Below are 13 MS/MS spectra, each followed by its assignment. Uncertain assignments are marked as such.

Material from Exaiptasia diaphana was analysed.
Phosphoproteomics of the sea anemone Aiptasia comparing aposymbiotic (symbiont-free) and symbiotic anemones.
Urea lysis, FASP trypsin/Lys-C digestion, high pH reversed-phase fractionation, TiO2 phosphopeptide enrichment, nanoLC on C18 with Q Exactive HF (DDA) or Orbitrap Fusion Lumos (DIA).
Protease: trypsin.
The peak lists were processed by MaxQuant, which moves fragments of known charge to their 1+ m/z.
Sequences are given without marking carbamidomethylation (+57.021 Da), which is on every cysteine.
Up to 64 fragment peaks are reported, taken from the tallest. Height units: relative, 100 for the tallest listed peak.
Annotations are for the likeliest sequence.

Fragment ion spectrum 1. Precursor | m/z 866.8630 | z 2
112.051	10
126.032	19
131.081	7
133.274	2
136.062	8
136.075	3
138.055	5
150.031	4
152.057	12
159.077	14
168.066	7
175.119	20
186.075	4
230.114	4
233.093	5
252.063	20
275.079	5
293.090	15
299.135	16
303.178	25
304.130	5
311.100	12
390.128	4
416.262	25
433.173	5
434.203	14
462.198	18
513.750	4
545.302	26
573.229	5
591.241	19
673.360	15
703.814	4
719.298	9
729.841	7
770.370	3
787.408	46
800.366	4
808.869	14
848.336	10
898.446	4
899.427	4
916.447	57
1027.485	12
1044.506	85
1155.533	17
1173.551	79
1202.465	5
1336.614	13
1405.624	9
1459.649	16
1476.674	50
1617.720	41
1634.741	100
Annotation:
1044.51	y8
1173.55	y9
916.45	y7
1476.67	y12-98
787.41	y6
545.30	y4
303.18	y2
416.26	y3
175.12	y1
591.24	b6-98
462.20	b5-98
1155.53	y9-18
299.14	b4-98
673.36	y5
159.08	b2
1336.61	y10
1027.49	y8-17
848.34	b8-98
1405.62	y11-98
719.30	b7-98
131.08	a2
230.11	b3
898.45	y7-18
899.43	y7-17
513.75	y8-18^2
136.08	Y immonium
Peptide matches:
1. SAAS[Phospho]YEQENQELQR - 99%

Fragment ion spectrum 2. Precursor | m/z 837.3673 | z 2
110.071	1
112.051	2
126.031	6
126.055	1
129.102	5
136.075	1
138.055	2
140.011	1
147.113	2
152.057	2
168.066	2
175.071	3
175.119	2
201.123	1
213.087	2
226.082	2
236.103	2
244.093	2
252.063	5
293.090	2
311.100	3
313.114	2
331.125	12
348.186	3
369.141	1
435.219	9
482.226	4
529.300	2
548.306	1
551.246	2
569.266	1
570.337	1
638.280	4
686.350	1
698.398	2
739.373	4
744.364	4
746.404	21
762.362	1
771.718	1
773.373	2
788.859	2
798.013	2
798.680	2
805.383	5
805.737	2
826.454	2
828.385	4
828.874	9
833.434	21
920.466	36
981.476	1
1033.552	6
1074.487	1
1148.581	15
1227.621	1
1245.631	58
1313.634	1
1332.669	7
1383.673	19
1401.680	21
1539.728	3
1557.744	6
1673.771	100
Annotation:
1245.63	y13
920.47	y10
746.40	y8
833.43	y9
1401.68	y15-98
1148.58	y12
331.13	b4-98
435.22	y5
1332.67	y14
1033.55	y11
129.10	y1-18
175.07	b2
348.19	y4
244.09	b3-98
213.09	int(PD)
147.11	y1
201.12	int(LS)
548.31	y6
1227.62	y13-18
Peptide matches:
1. SSS[Phospho]SPDLSSPTLSGGSK - 75%
2. SSSS[Phospho]PDLSSPTLSGGSK - 15%
3. S[Phospho]SSSPDLSSPTLSGGSK - 5%

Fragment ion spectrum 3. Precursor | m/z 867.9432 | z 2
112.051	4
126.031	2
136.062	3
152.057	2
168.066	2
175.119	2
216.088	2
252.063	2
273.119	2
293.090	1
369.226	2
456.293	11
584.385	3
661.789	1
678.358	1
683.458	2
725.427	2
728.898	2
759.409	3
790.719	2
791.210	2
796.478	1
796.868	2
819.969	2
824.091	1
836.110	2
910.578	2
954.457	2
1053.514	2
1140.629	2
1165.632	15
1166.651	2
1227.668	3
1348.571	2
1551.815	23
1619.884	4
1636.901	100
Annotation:
456.29	y4
584.39	y5
1227.67	y11
683.46	y6
1053.51	b10-98
175.12	y1
910.58	y8
954.46	b9-98
1140.63	y10
678.36	y12^2
Peptide matches:
1. IS[Phospho]VQSDDNIVKPALR - 90%

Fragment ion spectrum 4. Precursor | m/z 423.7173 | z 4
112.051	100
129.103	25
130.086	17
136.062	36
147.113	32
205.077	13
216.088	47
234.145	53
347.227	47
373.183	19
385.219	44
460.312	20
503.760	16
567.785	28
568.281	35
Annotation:
234.15	y2
347.23	y3
385.22	b3
147.11	y1
567.79	b10-98^2
129.10	y1-18
460.31	y4
130.09	y1-17
Peptide matches:
1. RIDSHKAS[Phospho]QELLSK - 60%
2. RIDS[Phospho]HKASQELLSK - 30%

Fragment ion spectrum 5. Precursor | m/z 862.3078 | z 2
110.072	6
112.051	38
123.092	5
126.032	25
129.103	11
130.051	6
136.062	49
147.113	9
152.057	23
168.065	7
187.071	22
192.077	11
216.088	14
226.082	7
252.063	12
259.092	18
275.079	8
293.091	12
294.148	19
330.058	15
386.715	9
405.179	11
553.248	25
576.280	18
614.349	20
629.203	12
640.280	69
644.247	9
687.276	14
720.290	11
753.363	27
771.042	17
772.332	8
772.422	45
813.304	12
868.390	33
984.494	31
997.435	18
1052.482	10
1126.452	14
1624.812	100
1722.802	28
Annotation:
640.28	y5
868.39	y7
753.36	y6
553.25	y4
187.07	b2
294.15	y2
576.28	y5-64
997.44	y8
629.20	b6-98
129.10	y1-18
405.18	y3-17
720.29	y12-98^2
147.11	y1
Peptide matches:
1. GEES[Phospho]DEEDLSMQM[Oxidation]K - 99%

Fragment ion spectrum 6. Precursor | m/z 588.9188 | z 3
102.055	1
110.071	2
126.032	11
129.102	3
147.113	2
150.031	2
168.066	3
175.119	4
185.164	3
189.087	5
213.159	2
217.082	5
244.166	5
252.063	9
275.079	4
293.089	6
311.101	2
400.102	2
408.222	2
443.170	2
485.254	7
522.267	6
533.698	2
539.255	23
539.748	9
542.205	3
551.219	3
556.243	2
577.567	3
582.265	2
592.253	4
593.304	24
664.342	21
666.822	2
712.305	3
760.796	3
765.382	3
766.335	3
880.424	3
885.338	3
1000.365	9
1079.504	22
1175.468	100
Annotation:
593.30	y5
664.34	y6
1000.37	b10
522.27	y4
189.09	a2
217.08	b2
542.21	b11-18^2
885.34	b9
765.38	y7
129.10	y1-18
551.22	b5-18
880.42	y8
147.11	y1
408.22	y3
443.17	b9^2
110.07	H immonium
102.06	E immonium
Peptide matches:
1. SESHQGSGDDTAANNFK - 99%

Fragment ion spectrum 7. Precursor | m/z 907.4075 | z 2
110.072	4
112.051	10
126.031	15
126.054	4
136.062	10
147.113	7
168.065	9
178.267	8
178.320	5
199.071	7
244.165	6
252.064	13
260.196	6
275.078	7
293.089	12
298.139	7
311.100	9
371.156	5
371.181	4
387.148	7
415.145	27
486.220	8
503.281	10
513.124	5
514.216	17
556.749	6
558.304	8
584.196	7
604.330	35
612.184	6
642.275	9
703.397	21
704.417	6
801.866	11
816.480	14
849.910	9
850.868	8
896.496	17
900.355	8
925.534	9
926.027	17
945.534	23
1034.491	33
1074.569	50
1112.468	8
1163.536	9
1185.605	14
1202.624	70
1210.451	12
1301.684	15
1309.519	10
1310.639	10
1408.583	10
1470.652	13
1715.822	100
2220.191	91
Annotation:
1202.62	y10
1074.57	y9
604.33	y5
415.15	b4-98
945.53	y8
703.40	y6
514.22	b5-98
1301.68	y11
1185.61	y10-17
816.48	y7
503.28	y4
642.28	b6-98
900.36	b8-98
486.22	int(EVQE)
147.11	y1
199.07	b2-98
387.15	int(QEE)
584.20	a5
612.18	b5
260.20	y2
513.12	b4
Peptide matches:
1. T[Phospho]DSEVQEEIVTNEIK - 75%
2. TDS[Phospho]EVQEEIVTNEIK - 25%

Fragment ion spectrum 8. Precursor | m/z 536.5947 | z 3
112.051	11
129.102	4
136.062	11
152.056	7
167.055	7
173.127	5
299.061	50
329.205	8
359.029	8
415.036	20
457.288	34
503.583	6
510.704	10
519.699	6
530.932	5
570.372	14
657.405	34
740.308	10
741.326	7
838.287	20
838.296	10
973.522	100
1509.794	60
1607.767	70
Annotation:
1607.77	parent
657.41	y6
457.29	y4
838.29	b6
570.37	y5
510.70	b8-18^2
740.31	b6-98
329.21	y6^2
Peptide matches:
1. RHS[Phospho]FDDISIGKPR - 90%

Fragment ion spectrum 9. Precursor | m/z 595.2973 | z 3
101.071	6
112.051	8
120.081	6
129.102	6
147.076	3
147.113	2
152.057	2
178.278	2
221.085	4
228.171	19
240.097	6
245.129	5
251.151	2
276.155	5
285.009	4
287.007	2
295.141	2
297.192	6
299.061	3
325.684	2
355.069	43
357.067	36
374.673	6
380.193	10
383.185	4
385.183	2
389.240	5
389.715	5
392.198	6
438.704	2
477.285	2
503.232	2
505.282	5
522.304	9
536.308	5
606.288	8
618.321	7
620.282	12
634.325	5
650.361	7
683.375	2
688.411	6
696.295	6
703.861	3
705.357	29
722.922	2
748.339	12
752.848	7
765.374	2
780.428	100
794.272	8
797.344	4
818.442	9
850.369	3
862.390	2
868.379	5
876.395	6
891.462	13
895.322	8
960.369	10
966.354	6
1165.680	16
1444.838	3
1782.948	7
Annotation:
780.43	y6
228.17	b2
891.46	y7-17
748.34	b6
620.28	b5
522.30	b5-98
650.36	b6-98
392.20	int(PFF)
374.67	b6^2
120.08	F immonium
129.10	y1-18
101.07	Q immonium
876.40	b7
297.19	b3-98
536.31	y4
245.13	int(PF)
505.28	int(PFFI)
389.24	y3
389.72	b7-98^2
634.33	int(PFFIE)
276.16	y2
683.38	y5
147.11	y1
438.70	b7^2
325.68	b6-98^2
385.18	int(QQQ)
Peptide matches:
1. KVS[Phospho]PQQQQPFFIEK - 99%

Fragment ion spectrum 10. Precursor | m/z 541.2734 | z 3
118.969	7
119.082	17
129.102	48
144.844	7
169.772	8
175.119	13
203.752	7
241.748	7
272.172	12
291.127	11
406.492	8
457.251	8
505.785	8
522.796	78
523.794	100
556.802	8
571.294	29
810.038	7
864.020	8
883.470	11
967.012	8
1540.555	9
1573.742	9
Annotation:
571.29	y5
175.12	y1
272.17	y2
883.47	y8
457.25	y4
556.80	y10^2
Peptide matches:
1. T[Phospho]QSLKTPSKNNAPR - 55%
2. TQS[Phospho]LKTPSKNNAPR - 25%
3. TQSLKT[Phospho]PSKNNAPR - 5%

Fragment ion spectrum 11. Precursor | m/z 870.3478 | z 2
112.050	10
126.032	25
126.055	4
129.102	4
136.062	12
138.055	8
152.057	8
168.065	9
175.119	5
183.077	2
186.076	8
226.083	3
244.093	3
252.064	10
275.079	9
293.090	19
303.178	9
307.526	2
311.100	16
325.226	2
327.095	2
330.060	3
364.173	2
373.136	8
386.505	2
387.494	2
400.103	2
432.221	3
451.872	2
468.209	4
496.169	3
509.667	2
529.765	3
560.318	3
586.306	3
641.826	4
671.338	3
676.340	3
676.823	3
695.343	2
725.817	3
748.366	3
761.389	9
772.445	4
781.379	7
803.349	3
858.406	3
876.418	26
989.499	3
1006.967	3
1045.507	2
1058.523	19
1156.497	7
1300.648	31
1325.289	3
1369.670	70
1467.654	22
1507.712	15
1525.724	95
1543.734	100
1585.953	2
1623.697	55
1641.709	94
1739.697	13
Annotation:
1300.65	y11-98
876.42	y7
1467.65	y12-98
1058.52	y9-98
1739.70	parent
761.39	y6
303.18	y2
373.14	b4-98
1156.50	y9
175.12	y1
432.22	y3
244.09	b3-98
560.32	y4
989.50	y8
529.77	y9-98^2
858.41	y7-18
586.31	y10-98^2
Peptide matches:
1. SSS[Phospho]ELS[Phospho]IDSNKEQR - 60%
2. S[Phospho]SSELS[Phospho]IDSNKEQR - 35%

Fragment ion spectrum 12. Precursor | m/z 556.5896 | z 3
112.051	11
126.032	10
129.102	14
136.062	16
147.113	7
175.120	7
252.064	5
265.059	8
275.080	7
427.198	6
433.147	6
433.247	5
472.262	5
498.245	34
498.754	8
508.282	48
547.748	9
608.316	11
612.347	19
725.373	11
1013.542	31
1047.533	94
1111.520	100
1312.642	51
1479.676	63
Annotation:
1047.53	y9
1479.68	y13
498.25	y4
725.37	y6
608.32	y11^2
175.12	y1
427.20	y3
433.15	int(PS[Phospho]PA)
Peptide matches:
1. STPS[Phospho]PAPPQNLAHDR - 55%
2. ST[Phospho]PSPAPPQNLAHDR - 30%
3. S[Phospho]TPSPAPPQNLAHDR - 15%

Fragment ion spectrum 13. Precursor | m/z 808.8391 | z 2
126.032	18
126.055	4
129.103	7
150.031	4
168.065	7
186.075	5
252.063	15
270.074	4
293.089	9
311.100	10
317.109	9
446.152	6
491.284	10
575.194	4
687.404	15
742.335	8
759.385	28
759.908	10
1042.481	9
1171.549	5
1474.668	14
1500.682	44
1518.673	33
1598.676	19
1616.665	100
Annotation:
1616.67	parent
687.40	y6
491.28	y4
1042.48	y9
317.11	b3
129.10	y1-18
446.15	b4
575.19	b5
Peptide matches:
1. SNDEESTS[Phospho]PVSEKK - 65%
2. SNDEES[Phospho]TSPVSEKK - 20%
3. SNDEEST[Phospho]SPVSEKK - 5%